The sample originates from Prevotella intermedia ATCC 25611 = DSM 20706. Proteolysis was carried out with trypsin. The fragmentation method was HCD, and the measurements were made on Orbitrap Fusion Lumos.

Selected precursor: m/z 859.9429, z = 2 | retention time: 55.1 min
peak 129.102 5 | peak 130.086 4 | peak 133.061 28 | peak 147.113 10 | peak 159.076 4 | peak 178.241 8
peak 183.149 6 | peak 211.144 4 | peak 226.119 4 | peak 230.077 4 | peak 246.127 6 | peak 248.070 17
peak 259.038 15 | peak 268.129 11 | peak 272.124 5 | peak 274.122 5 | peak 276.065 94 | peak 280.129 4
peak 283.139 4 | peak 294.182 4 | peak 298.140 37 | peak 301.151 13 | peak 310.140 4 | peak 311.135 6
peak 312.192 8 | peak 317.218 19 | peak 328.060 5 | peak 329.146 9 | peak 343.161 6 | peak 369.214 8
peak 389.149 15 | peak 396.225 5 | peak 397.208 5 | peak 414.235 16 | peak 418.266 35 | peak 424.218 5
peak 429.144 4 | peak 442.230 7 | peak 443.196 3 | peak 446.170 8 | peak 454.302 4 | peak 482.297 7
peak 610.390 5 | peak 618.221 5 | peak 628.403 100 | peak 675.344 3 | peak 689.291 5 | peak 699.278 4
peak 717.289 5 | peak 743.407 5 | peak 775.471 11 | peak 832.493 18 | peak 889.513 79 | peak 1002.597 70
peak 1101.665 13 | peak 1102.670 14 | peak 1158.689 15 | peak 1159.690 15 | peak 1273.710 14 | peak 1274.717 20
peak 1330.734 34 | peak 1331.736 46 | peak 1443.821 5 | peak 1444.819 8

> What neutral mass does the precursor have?
Using (m/z − 1.00728) × 2, the mass is 1717.871 Da.

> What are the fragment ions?
147.113 -> y_1 +K, 317.218 -> y_3 +GL, 418.266 -> y_4 +T, 628.403 -> y_6 +PI, 775.471 -> y_7 +F, 832.493 -> y_8 +G, 889.513 -> y_9 +G, 1002.597 -> y_10 +L, 1101.665 -> y_11 +V, 1158.689 -> y_12 +G, 1273.710 -> y_13 +N(deam), 1330.734 -> y_14 +G, 1443.821 -> y_15 +L, 276.065 -> b_2 +DC(cam), 389.149 -> b_3 +L, 446.170 -> b_4 +G, 618.221 -> b_6 +N(deam)G, 717.289 -> b_7 +V, 129.102 -> y_1-H2O, 130.086 -> y_1-NH3, 610.390 -> y_6-H2O, 699.278 -> b_7-H2O, 248.070 -> a_2, 689.291 -> a_7, 159.076 -> TG internal, 183.149 -> PI-CO internal, 211.144 -> PI internal, 230.077 -> GN(deam)G internal, 246.127 -> C(cam)L-CO internal, 272.124 -> N(deam)GV internal, 274.122 -> C(cam)L internal, 294.182 -> PIT-H2O internal, 312.192 -> PIT internal, 329.146 -> GN(deam)GV internal, 343.161 -> LGN(deam)G internal, 369.214 -> PITG internal, 482.297 -> PITGL internal, 1102.670 -> y_11 isotope, 1159.690 -> y_12 isotope, 1274.717 -> y_13 isotope, 1331.736 -> y_14 isotope, 1444.819 -> y_15 isotope

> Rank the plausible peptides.
DC(cam)LGN(deam)GVLGGFPITGLK
Est. probability: 99%
Competing matches: nothing close

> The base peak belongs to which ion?
The signal at m/z 628.403 corresponds to y_6, namely the last 6 residues (PITGLK), charge 1+.